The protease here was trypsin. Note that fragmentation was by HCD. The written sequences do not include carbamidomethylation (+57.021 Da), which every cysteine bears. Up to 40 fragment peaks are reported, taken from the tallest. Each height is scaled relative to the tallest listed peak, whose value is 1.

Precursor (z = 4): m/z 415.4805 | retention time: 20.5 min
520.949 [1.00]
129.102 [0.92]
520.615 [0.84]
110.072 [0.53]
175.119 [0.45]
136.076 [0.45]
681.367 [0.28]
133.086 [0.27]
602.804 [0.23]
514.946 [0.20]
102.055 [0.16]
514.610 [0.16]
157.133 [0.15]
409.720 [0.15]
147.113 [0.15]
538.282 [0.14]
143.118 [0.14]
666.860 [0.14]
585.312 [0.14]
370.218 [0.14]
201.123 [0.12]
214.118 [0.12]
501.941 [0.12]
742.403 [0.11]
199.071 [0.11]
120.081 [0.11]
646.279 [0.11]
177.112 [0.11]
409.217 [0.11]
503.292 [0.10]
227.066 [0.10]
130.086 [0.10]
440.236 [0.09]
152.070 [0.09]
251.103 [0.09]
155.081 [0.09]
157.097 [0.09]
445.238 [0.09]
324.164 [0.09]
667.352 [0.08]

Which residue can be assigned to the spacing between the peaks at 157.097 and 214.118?
They sit 57.021 apart, and that matches glycine (G) (residue mass 57.021).

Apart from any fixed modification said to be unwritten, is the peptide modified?
None to report.

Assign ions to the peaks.
mz,ion
102.055,imm E
110.072,imm H
129.102,a2+
136.076,imm Y
157.097,b2+
175.119,y1+
214.118,b3+
324.164,VHS internal
409.720,y6++
520.615,y14+++
520.949,y14+++ M+1
538.282,y9++
602.804,y10++
666.860,y11++
681.367,y5+
742.403,b8+

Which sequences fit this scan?
VGGLKESAVHSQYKR (99%)

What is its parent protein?
Ribonucleases P/MRP protein subunit POP1 (POP1, Q99575), residues 641 to 655.

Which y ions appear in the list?
y1, y5, y6, y9, y10, y11 and y14.

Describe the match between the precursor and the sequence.
The calculated m/z equals 415.4798; accordingly, the error equals +1.7 ppm.